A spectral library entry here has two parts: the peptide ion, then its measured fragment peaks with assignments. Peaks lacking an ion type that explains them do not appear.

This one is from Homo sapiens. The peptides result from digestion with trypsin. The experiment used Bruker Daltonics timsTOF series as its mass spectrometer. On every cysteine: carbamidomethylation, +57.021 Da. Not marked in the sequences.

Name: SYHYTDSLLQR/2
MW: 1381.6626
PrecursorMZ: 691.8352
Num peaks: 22
301.129 6 YH internal
370.150 8 b3-H2O
388.159 41 b3
416.259 8 y3
464.194 4 YHY internal
523.227 10 a4
529.347 6 y4
551.220 23 b4
557.778 6 y9-H2O 2+
558.284 7 y9-NH3 2+
566.789 100 y9 2+
616.376 22 y5
639.819 3 y10-NH3 2+
652.277 6 b5
682.828 3 precursor-H2O 2+
683.328 19 precursor-NH3 2+
714.376 3 y6-NH3
731.400 14 y6
832.451 51 y7
854.339 3 b7
995.514 62 y8
1132.572 11 y9
How sure: 99%

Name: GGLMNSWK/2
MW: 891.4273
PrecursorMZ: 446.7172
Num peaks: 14
324.148 5 y5-H2O 2+
333.191 12 y2
418.212 7 y7 2+
420.220 20 y3
455.208 3 b5-H2O
456.195 7 b5-NH3
473.216 12 b5
516.255 3 y4-H2O
517.247 3 y4-NH3
534.269 22 y4
648.272 4 y5-NH3
665.305 100 y5
760.384 4 y6-H2O
778.393 6 y6
How sure: 99%

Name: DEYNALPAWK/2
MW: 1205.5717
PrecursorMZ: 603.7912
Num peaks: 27
245.073 3 b2
250.119 2 YN-CO internal
278.112 11 YN internal
316.163 3 y2-NH3
333.190 15 y2
349.151 6 YNA internal
353.216 5 ALPA internal
355.175 8 PAW internal
390.129 3 b3-H2O
404.225 7 y3
408.139 8 b3
462.232 5 YNAL internal
481.759 3 y8 2+
483.266 5 y4-H2O
501.279 100 y4
505.149 3 b4-NH3
522.180 10 b4
565.224 3 a5
575.211 5 b5-H2O
576.192 6 b5-NH3
593.219 27 b5
614.362 31 y5
685.400 48 y6
706.299 5 b6
782.405 2 y7-NH3
799.442 67 y7
962.501 22 y8
How sure: 99%